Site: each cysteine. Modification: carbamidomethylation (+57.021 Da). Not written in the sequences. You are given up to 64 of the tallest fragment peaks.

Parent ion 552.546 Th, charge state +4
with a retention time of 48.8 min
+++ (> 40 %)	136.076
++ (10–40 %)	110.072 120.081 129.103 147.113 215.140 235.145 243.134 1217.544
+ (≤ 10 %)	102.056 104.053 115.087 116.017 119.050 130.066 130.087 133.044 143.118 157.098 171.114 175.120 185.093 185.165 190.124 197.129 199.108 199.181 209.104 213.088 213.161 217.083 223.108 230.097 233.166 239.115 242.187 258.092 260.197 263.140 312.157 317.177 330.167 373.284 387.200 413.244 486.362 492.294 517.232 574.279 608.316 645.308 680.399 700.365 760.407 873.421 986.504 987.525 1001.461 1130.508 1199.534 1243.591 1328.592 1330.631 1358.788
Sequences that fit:
1) YVLESPCPTHTHAVELIIK, 0.90
Cleavages seen: 6 of 18; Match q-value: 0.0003; From protein: Acetate kinase (ackA, A0AA87TG05); Residues: 51-69; Observed mass: 2206.155 Da; Order not shown by the fragments: Y1-V2, L3-C7, P8-E15
Peak assignments:
147.11	y1
260.20	y2
373.28	y3
486.36	y4
1358.79	y12
263.14	b2
129.10	y1-H2O
130.09	y1-NH3
242.19	y2-H2O
235.15	a2
143.12	internal AV-CO
157.10	internal SP-CO
171.11	internal AV
185.09	internal SP
185.17	internal VL-CO
199.11	internal PT
209.10	internal HA
213.16	internal VL
215.14	internal LE-CO
217.08	internal ES
230.10	internal PC-CO
239.12	internal TH
243.13	internal LE
258.09	internal PC
312.16	internal LES-H2O
330.17	internal LES
413.24	internal AVEL
574.28	internal PTHTH
102.06	immonium E
110.07	immonium H
133.04	immonium C(cam)
136.08	immonium Y

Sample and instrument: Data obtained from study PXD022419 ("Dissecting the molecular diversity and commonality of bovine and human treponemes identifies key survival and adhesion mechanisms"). Digestion: trypsin. Spectra from Q Exactive.